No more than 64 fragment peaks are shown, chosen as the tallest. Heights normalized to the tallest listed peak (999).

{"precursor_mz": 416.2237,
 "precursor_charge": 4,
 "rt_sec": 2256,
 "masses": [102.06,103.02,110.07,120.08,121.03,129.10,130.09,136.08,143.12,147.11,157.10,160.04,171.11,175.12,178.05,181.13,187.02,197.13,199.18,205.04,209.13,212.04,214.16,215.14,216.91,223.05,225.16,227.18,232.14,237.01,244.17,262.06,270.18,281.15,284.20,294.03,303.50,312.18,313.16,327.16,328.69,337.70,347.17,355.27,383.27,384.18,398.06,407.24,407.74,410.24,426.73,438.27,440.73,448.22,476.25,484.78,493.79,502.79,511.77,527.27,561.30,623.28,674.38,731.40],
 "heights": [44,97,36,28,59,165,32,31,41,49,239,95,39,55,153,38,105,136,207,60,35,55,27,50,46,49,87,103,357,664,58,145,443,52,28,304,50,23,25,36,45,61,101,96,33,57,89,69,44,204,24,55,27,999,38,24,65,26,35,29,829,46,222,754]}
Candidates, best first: {"MRIN(+0.98)HNIAALNTHR": "50%", "MRINHN(+0.98)IAALNTHR": "10%"}
Same sequence; the site is what is uncertain.
Precursor neutral mass: 1660.866 Da
Fragment annotation (top candidate): b6^2 (384.18), y1 (175.12), b8^2 (476.25), immonium H (110.07), b5^2 (327.16), b9^2 (511.77), y4 (527.27), b7^2 (440.73), y2 (312.18)

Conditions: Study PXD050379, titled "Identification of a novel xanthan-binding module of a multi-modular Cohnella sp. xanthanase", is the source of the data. The analysed material came from Cohnella sp. Digestion of the proteins employed trypsin. Acquired on Q Exactive HF with HCD.